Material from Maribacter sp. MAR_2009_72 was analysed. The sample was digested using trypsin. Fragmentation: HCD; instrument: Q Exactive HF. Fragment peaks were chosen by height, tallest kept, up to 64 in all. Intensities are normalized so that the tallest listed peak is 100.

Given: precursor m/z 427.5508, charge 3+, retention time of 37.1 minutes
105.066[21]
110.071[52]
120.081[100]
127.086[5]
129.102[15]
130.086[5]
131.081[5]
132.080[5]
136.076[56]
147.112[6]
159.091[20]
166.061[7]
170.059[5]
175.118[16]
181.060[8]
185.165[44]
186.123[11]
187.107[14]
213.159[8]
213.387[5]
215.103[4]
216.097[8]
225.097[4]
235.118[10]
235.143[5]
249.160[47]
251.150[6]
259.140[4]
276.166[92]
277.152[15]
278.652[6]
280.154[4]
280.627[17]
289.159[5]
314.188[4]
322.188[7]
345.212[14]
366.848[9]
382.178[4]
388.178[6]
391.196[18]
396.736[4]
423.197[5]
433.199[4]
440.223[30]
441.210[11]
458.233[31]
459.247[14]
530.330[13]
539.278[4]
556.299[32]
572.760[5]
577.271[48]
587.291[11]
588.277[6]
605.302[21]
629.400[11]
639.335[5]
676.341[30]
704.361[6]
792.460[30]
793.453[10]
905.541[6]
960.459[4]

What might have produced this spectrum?
- KGGNTFVWDTR (confidence 99%)

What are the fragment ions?
immonium F (120.081) | immonium W (159.091) | y(1) (175.118) | b(2) (186.123) | int. NT (216.097) | y(2)-NH3 (259.140) | y(2) (276.166) | y(4)-NH3²⁺ (280.627) | y(3) (391.196) | b(5)-H2O (440.223) | b(5)-NH3 (441.210) | b(5) (458.233) | y(4) (577.271) | b(6)-H2O (587.291) | b(6)-NH3 (588.277) | b(6) (605.302) | y(5) (676.341)
Another precursor seems to contribute: VIYIYVGKPTK, charge 3, m/z 427.59; its peaks: y(1) (147.112) | b(2) (213.159) | y(3) (345.212) | y(5) (530.330) | y(6) (629.400) | y(7) (792.460) | y(8) (905.541)